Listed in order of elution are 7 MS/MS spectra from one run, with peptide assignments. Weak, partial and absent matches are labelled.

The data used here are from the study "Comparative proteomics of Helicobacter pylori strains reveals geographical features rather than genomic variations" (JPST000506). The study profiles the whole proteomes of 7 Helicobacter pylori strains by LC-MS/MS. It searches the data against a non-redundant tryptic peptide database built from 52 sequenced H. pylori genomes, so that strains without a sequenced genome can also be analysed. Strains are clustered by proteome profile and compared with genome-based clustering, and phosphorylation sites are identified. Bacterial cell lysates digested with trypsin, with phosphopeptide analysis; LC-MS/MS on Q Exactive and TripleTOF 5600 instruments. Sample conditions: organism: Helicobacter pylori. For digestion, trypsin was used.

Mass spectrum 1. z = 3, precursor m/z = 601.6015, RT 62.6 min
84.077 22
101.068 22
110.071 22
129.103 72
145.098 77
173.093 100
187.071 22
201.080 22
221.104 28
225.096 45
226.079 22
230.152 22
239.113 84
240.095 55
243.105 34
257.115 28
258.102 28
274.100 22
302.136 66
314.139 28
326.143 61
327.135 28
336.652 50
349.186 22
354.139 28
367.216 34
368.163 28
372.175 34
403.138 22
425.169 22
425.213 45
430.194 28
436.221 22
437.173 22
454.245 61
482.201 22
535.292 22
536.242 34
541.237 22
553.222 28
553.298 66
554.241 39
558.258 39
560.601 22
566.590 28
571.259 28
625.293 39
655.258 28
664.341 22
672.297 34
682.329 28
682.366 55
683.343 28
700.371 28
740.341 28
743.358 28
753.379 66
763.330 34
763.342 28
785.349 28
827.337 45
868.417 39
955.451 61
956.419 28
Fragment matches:
110.071,immonium H
129.103,y1-H2O
145.098,a2
173.093,b2
274.100,int ASD
302.136,b3
430.194,b4
541.237,b5-NH3
558.258,b5
672.297,b6
763.330,b14++
955.451,y8-H2O
956.419,y8-NH3
Candidates, best first:
- TAEQQNASDAEVSH[Carbamidomethyl]MK, 0.25
- TAEQQNASD[Carbamidomethyl]AEVSHMK, 0.05
- TAEQQNASDAE[Carbamidomethyl]VSHMK, 0.05
Too few site-determining ions to place the modification firmly.

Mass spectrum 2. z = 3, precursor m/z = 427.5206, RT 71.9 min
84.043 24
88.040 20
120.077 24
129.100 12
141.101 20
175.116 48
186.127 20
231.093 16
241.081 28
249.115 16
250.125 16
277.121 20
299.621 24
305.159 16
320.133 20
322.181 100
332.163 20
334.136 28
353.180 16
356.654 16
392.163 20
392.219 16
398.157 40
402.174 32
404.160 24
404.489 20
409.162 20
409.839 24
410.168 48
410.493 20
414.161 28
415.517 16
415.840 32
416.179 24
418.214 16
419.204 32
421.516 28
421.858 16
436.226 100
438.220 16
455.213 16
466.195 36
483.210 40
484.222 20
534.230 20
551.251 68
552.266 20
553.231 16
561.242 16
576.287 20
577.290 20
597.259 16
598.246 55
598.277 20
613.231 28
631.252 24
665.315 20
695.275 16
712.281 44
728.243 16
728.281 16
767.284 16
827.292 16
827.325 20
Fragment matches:
84.043,immonium E-H2O
88.040,immonium D
120.077,immonium F
175.116,y1
299.621,b5-H2O++
305.159,y2-NH3
322.181,y2
410.168,y7-H2O++
414.161,b7-H2O++
418.214,y3-H2O
419.204,y3-NH3
421.516,precursor-H2O+++
421.858,precursor-H2O+++ 13C
436.226,y3
483.210,y8++
534.230,y4-NH3
551.251,y4
598.246,b5-H2O
712.281,b6-H2O
827.325,b7-H2O
Candidates, best first:
- [Carbamidomethyl]-EEKGDNDNFR, 0.55
- EE[Carbamidomethyl]KGDNDNFR, 0.05
- E[Carbamidomethyl]EKGDNDNFR, 0.05
Too few site-determining ions to place the modification firmly.

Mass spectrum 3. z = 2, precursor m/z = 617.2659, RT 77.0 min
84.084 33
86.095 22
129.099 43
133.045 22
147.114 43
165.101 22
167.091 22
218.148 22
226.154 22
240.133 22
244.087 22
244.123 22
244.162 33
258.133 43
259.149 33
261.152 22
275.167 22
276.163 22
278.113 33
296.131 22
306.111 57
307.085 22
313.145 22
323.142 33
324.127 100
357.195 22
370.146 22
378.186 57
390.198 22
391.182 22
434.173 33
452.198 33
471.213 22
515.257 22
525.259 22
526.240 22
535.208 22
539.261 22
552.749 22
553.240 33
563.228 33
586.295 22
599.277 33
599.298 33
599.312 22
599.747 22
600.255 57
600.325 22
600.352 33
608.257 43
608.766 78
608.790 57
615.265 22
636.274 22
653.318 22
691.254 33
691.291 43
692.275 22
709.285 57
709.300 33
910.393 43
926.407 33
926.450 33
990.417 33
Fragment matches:
84.084,immonium K-NH3
133.045,immonium C(cam)
147.114,y1
218.148,y2
296.131,a2
306.111,b2-H2O
324.127,b2
378.186,y3
434.173,b3-H2O
452.198,b3
525.259,y4
535.208,b8-H2O++
552.749,y8++
563.228,b4-H2O
608.257,precursor-H2O++
608.766,precursor-NH3++
636.274,y5-NH3
653.318,y5
691.291,b5-H2O
692.275,b5-NH3
709.285,b5
910.393,y7
Candidates, best first:
- EH[Carbamidomethyl]QEQFC[Carbamidomethyl]AK, 0.60
- [Carbamidomethyl]-EHQEQFC[Carbamidomethyl]AK, 0.10
Too few site-determining ions to place the modification firmly.

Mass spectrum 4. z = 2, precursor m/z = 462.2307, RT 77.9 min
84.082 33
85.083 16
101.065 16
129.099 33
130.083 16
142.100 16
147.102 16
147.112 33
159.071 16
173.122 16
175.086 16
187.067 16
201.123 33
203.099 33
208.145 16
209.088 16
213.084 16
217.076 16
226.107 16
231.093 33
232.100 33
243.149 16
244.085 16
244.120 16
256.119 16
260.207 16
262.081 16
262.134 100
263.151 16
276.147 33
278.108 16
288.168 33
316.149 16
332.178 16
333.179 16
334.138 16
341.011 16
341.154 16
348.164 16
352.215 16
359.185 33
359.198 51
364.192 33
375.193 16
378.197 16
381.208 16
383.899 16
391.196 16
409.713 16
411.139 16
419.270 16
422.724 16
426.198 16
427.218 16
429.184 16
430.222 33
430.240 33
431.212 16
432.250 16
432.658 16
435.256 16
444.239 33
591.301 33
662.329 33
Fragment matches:
84.082,immonium K-NH3
129.099,y1-H2O
130.083,y1-NH3
147.112,y1
244.085,b2
244.120,y2-H2O
262.134,y2
332.178,y6-NH3++
359.198,y3
430.222,y4
662.329,b6
Candidates, best first:
- [Carbamidomethyl]-ADLHAPDK, 0.40
- ADLH[Carbamidomethyl]APDK, 0.25
- AD[Carbamidomethyl]LHAPDK, 0.05
Too few site-determining ions to place the modification firmly.

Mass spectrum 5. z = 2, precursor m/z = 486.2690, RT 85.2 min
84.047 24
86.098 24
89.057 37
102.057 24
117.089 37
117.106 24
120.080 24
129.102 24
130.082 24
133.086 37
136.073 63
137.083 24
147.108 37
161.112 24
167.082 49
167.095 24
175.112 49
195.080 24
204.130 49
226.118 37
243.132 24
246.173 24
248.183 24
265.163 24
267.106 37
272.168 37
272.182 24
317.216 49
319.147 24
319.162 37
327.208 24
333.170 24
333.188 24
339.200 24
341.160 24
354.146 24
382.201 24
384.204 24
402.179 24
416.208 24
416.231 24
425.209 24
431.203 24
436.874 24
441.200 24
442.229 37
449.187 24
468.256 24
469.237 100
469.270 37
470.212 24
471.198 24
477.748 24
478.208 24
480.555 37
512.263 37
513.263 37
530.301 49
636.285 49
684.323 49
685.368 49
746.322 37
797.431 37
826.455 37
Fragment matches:
86.098,immonium L/I
175.112,y1
327.208,b2
425.209,b3-NH3
442.229,b3
477.748,precursor-NH3++
513.263,y4-NH3
530.301,y4
684.323,b5
797.431,b6
Candidates, best first:
- [Carbamidomethyl]-RIDNQLR, 0.30
- RID[Carbamidomethyl]NQLR, 0.15
Too few site-determining ions to place the modification firmly.

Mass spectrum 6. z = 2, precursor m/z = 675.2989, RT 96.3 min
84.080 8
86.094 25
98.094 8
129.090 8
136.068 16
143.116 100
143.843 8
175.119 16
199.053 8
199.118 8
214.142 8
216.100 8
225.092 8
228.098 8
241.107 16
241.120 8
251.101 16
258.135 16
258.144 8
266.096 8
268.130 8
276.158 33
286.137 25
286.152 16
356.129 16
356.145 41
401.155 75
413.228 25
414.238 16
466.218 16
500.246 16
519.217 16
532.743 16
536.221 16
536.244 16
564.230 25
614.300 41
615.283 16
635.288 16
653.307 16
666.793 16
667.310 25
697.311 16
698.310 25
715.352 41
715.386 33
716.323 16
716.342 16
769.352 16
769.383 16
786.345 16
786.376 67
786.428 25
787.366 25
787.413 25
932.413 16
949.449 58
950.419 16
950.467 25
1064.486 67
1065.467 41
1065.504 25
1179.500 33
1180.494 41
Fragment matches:
86.094,immonium L/I
143.116,a1
175.119,y1
216.100,int TN
258.144,a2
268.130,b2-H2O
276.158,y2
286.137,b2
401.155,b3
413.228,y3
466.218,y8-H2O++
500.246,y4
532.743,y9++
564.230,b4
614.300,y5
635.288,b5
666.793,precursor-NH3++
698.310,y6-NH3
715.352,y6
769.352,y7-NH3
786.376,y7
932.413,y8-NH3
949.449,y8
950.467,y8 13C
1064.486,y9
1065.504,y9 13C
1179.500,y10
1180.494,y10 13C
Candidates, best first:
- [Carbamidomethyl]-LDDYATNSHTR, 0.75

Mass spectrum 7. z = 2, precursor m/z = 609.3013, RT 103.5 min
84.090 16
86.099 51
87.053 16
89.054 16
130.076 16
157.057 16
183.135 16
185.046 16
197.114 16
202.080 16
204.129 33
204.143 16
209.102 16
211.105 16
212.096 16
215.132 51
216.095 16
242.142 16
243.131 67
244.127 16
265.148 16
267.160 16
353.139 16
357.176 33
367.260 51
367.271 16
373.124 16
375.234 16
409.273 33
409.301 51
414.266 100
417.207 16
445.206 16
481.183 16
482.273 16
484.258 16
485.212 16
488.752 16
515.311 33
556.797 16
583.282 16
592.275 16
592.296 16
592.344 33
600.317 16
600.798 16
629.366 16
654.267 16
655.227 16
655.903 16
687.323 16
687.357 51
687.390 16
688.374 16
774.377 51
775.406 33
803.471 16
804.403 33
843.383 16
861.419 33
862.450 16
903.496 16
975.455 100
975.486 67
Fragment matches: -
Candidates, best first: unassigned